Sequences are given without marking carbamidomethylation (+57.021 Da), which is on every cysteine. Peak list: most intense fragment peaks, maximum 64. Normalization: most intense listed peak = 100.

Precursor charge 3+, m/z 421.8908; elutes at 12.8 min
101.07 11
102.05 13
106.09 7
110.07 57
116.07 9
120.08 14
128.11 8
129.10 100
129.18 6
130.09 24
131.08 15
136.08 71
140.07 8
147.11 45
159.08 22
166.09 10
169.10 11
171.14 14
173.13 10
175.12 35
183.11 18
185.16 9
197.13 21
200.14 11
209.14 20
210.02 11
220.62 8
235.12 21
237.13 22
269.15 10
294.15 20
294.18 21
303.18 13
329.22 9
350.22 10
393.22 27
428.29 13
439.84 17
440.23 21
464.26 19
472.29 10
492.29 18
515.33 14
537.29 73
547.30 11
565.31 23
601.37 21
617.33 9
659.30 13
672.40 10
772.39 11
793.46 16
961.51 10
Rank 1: ASGEKDALVVM[Oxidation]K
Confidence: 99%
Modified residues: oxidation on M11 | Molecular formula: C53H94N14O19S | Precursor error: -2.7 ppm | Intensity explained: 31% | Backbone bonds with an ion: 6 of 11 | Protein: Acetyl-coenzyme A carboxylase carboxyl transferase subunit beta (accD, Q9KTA3) | Neutral mass: 1262.651 Da | Order taken from the database: A1-S2, G3-A7
Peak annotations: E immonium (102.05), y1-H2O (129.10), y1-NH3 (130.09), a2 (131.08), y1 (147.11), b2 (159.08), y2 (294.15), y3-CH4SO (329.22), y3 (393.22), y4-CH4SO (428.29), y4 (492.29), b7 (659.30), b8 (772.39)

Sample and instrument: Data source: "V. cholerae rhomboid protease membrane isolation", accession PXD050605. Sample source (organism): Vibrio cholerae O1 biovar El Tor str. N16961. Sample conditions: strain: N16961; material: membrane fraction; fraction: gel band 10. Enzyme used for proteolysis: trypsin. Acquisition was done on Orbitrap Fusion Lumos.